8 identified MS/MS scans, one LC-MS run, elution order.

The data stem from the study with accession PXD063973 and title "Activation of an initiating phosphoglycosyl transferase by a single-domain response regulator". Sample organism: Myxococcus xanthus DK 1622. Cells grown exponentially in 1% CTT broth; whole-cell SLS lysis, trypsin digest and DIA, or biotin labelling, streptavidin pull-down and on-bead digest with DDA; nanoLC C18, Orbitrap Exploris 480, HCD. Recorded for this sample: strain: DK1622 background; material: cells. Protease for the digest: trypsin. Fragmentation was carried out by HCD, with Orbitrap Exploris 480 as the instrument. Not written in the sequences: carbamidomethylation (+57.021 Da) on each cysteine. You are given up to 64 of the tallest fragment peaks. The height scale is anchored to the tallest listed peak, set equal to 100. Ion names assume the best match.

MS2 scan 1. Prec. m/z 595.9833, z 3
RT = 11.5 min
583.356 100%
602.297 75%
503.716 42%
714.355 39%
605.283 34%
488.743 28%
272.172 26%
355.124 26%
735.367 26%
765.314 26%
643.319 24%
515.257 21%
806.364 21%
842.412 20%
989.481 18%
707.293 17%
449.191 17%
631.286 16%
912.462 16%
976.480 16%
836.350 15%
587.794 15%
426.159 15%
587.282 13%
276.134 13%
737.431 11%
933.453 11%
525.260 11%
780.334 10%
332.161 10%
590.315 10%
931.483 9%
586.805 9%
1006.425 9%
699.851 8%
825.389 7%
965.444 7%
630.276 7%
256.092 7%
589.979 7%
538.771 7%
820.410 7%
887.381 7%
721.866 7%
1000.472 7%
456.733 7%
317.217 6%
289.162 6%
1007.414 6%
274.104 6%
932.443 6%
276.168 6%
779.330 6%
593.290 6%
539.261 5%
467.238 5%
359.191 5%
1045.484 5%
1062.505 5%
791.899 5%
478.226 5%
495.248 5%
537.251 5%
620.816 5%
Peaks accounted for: 317.217: y3 +IGK | 912.462: y10 | 456.733: y10^2+ | 525.260: y11^2+ +H | 602.297: y13^2+ +PG | 583.356: b5 | 737.431: b7 +PG | 620.816: b12^2+ | 699.851: b14^2+ +TG | 735.367: b15^2+ +A | 791.899: b16^2+ +I | 820.410: b17^2+ +G | 593.290: y13-18^2+ | 589.979: prec-18^3+ | 590.315: prec-17^3+ | 256.092: DTG-18 internal | 274.104: DTG internal
Likeliest peptide: RVVIDPGHGGHDTGAIGK
ID confidence: highly likely

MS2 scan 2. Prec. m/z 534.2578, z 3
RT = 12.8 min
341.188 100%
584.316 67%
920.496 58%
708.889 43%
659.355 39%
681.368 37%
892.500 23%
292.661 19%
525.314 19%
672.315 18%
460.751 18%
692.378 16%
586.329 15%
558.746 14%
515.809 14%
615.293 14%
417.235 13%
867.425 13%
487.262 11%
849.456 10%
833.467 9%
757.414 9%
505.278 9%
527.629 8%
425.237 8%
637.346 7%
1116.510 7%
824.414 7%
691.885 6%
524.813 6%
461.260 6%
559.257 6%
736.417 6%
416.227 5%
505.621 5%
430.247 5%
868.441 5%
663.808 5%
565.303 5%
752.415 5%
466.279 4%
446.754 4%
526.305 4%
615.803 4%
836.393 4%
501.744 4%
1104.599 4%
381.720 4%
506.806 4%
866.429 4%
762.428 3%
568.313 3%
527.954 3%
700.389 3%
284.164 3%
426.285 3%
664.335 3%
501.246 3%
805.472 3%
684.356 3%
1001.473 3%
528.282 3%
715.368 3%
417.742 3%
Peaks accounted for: 586.329: y5 | 1001.473: y9 | 1116.510: y10 +D | 558.746: y10^2+ | 615.293: y11^2+ +I | 672.315: y12^2+ +N | 568.313: y5-18 | 868.441: y8-18 | 663.808: y12-17^2+
Likeliest peptide: GSINIDDEGNPGERK
ID confidence: highly likely

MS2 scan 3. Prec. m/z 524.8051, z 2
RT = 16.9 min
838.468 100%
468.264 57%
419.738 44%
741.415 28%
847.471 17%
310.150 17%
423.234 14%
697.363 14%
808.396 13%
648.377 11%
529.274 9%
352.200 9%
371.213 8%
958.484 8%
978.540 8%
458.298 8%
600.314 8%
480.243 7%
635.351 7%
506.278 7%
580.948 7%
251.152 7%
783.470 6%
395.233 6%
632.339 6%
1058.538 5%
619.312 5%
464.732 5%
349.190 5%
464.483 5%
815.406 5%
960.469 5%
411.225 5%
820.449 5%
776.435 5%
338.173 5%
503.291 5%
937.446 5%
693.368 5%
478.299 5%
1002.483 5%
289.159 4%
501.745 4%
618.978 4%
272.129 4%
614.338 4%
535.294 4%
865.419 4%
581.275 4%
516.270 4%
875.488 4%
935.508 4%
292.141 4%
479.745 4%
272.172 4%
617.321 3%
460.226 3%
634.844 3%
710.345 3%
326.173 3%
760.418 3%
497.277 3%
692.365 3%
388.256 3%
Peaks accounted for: 458.298: y4 | 741.415: y7 +PGE | 371.213: y7^2+ | 838.468: y8 +P | 419.738: y8^2+ | 468.264: y9^2+ +P | 411.225: y8-17^2+ | 349.190: PPPG internal
Likeliest peptide: LPPPGEPLTK
ID confidence: highly likely

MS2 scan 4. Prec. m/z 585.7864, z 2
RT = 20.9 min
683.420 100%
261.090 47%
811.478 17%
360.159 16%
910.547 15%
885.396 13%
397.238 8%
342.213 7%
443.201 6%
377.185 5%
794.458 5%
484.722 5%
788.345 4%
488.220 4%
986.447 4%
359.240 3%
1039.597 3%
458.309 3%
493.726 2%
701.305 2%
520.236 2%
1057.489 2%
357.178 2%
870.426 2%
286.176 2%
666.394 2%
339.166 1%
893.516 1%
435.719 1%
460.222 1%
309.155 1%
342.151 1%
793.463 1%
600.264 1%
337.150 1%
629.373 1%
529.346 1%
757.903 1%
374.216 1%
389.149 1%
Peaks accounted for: 600.264: y4 | 701.305: y5 +T | 788.345: y6 +S | 885.396: y7 +P | 443.201: y7^2+ | 986.447: y8 +T | 493.726: y8^2+ | 1057.489: y9 +A | 286.176: b3 +IAT | 342.151: y5-18^2+ | 484.722: y8-18^2+ | 520.236: y9-18^2+
Likeliest peptide: IATPSTYMMR
ID confidence: highly likely
Likely also present: MEVQPGAVALR, charge 2, m/z 585.82; its peaks: 261.090: b2 | 359.240: y3 | 360.159: b3 | 458.309: y4 | 488.220: b4 | 529.346: y5 | 683.420: y7 | 811.478: y8 | 910.547: y9 | 1039.597: y10

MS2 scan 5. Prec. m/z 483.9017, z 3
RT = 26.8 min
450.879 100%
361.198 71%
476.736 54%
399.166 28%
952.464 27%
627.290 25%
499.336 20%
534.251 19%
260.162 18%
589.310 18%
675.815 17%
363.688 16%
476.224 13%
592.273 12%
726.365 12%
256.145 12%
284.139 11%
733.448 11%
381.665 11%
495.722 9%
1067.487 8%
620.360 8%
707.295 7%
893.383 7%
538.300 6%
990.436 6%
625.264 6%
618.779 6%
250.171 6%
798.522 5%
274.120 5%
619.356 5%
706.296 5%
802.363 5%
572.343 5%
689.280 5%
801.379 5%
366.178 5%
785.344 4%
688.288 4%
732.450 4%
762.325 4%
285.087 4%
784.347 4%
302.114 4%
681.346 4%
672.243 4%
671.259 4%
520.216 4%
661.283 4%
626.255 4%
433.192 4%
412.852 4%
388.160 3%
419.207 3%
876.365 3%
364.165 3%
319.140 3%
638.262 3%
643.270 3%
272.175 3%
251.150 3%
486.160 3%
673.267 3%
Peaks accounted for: 361.198: y2 +WR | 476.224: y3 +D | 589.310: y4 +I | 726.365: y5 +H | 363.688: y5^2+ | 952.464: y7 +PE | 476.736: y7^2+ | 1067.487: y8 +D | 534.251: y8^2+ | 627.290: y9^2+ +W | 675.815: y10^2+ +P | 450.879: y10^3+ | 419.207: y6-18^2+ | 618.779: y9-17^2+ | 251.150: HI internal | 256.145: PW-28 internal | 274.120: WD-28 internal | 284.139: PW internal | 302.114: WD internal | 366.178: HID internal | 399.166: PWD internal | 592.273: PEHID internal | 625.264: PWDPE internal | 762.325: PWDPEH internal
Likeliest peptide: VPWDPEHIDWR
ID confidence: almost certain

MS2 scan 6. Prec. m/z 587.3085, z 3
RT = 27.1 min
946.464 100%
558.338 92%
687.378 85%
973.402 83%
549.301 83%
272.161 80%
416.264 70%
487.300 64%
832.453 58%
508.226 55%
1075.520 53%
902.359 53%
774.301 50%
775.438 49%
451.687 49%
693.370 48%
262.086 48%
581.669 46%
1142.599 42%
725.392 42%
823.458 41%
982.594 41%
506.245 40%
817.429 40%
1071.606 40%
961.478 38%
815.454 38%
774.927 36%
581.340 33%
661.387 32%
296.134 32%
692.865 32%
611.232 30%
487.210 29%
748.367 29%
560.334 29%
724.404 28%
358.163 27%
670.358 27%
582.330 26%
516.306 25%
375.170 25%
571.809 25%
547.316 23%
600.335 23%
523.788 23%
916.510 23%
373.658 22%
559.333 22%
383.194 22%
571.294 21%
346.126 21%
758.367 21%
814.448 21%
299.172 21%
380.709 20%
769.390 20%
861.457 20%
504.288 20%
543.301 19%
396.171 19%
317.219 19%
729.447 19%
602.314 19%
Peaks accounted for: 317.219: y3 +IGK | 560.334: y6 +TAA | 661.387: y7 +T | 775.438: y8 +N | 832.453: y9 +G | 758.367: b7 | 272.161: y6-17^2+ | 814.448: y9-18 | 383.194: b4-18
Likeliest peptide: AITDELDAVGNTTAAIGK
ID confidence: highly likely

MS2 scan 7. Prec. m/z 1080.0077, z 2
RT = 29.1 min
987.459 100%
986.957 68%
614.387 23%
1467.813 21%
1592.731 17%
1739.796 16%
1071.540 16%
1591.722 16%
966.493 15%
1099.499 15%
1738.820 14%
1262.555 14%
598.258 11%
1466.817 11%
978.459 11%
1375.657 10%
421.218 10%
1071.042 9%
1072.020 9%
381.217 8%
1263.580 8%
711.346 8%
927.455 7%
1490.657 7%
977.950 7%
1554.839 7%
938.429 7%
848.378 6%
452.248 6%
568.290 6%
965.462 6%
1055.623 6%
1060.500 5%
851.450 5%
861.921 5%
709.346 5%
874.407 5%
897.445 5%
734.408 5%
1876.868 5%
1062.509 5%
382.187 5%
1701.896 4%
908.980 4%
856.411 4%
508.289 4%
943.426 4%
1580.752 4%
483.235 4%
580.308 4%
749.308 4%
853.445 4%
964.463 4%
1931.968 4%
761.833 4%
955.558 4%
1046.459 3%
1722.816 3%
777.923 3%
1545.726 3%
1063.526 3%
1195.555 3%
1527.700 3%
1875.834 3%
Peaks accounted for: 381.217: y3 +YAK | 452.248: y4 +A | 580.308: y5 +Q | 709.346: y6 +E | 856.411: y7 +F | 927.455: y8 +A | 1099.499: y10 +GD | 1262.555: y11 +Y | 1375.657: y12 +L | 1490.657: y13 +D | 1591.722: y14 +T | 1738.820: y15 +F | 1875.834: y16 +H | 938.429: y16^2+ | 986.957: y17^2+ +P | 421.218: b4 | 568.290: b5 +F | 897.445: b8 +TDL | 1060.500: b9 +Y | 977.950: y17-18^2+ | 978.459: y17-17^2+ | 382.187: PHF internal | 483.235: PHFT internal | 598.258: PHFTD internal | 711.346: PHFTDL internal | 987.459: y17^2+ isotope | 1592.731: y14 isotope
Likeliest peptide: SVPHFTDLYGDAFEQAYAK
ID confidence: almost certain

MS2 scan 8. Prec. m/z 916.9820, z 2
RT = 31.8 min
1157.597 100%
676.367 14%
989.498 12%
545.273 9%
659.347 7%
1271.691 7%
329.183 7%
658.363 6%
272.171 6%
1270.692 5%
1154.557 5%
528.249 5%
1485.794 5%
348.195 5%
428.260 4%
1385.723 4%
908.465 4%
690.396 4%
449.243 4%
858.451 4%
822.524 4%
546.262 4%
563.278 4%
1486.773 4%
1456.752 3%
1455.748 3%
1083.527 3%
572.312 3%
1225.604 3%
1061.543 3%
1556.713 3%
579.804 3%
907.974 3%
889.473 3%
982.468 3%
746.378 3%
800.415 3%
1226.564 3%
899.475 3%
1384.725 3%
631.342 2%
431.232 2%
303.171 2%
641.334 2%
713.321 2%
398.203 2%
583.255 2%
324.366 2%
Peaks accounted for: 428.260: y4 | 690.396: y6 +YV | 989.498: y9 +PSD | 1157.597: y11 +PA | 1270.692: y12 +L | 1384.725: y13 +N | 1485.794: y14 +T | 348.195: b3 +SFI | 449.243: b4 +T | 563.278: b5 +N | 676.367: b6 +L | 431.232: b4-18 | 545.273: b5-18 | 546.262: b5-17 | 658.363: b6-18 | 659.347: b6-17 | 907.974: prec-18^2+ | 908.465: prec-17^2+ | 329.183: ITN internal | 1271.691: y12 isotope | 1385.723: y13 isotope
Likeliest peptide: SFITNLPAPSDYVGPVR
ID confidence: highly likely